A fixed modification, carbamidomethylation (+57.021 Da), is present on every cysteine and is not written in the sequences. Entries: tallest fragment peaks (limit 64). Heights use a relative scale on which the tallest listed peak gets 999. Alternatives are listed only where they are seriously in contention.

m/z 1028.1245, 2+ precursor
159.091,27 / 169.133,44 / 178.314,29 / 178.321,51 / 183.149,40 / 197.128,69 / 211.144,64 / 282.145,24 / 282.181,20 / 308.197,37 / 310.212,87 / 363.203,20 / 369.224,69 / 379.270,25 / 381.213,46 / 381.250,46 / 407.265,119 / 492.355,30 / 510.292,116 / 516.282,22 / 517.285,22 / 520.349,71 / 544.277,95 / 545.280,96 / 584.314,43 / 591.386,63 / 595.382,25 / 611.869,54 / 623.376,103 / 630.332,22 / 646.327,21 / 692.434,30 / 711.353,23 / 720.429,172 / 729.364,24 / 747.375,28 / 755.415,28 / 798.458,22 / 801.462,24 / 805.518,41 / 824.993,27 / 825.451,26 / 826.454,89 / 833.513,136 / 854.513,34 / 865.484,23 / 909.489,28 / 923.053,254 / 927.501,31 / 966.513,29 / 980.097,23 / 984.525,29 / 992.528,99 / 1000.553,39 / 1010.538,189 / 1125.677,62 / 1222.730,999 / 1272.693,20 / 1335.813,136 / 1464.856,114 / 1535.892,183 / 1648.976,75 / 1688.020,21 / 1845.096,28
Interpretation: PLPVIAELPPKVSVFVPPR
ID confidence: 99%
Calculated mass: 2054.2292 Da | Intensity explained: 71% | Cleavages seen: 10 of 18 | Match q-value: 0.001 | Peptide ends: one end was not made by the enzyme | Order not fixed by the main ion series: P1-L2, P10-V12, S13-V16, P17-R19
Ions assigned: y3 = 369.224; y7 = 801.462; y10 = 1125.677; y11 = 1222.730; y11 2+ = 611.869; y12 = 1335.813; y13 = 1464.856; y14 = 1535.892; y15 = 1648.976; y15 2+ = 824.993; y17 = 1845.096; y17 2+ = 923.053; b2 = 211.144; b3 = 308.197; b4 = 407.265; b5 = 520.349; b6 = 591.386; b7 = 720.429; b8 = 833.513; a2 = 183.149; a4 = 379.270; a5 = 492.355; a7 = 692.434; a8 = 805.518; int(PV-CO) = 169.133; int(PV) = 197.128; int(LPV) = 310.212; int(PVIA) = 381.250; int(PVIAE) = 510.292; int(PVIAEL) = 623.376

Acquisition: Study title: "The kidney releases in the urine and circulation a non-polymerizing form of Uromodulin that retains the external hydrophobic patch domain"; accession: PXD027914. This sample is of Homo sapiens origin. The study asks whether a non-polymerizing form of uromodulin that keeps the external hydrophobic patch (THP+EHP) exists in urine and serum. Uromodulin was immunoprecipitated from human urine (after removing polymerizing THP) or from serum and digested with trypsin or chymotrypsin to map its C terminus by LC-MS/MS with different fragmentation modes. Sample details: method: Orbitrap Fusion Lumos, trypsin digest, EThcD. Enzyme: trypsin. Peptide fragmentation: HCD.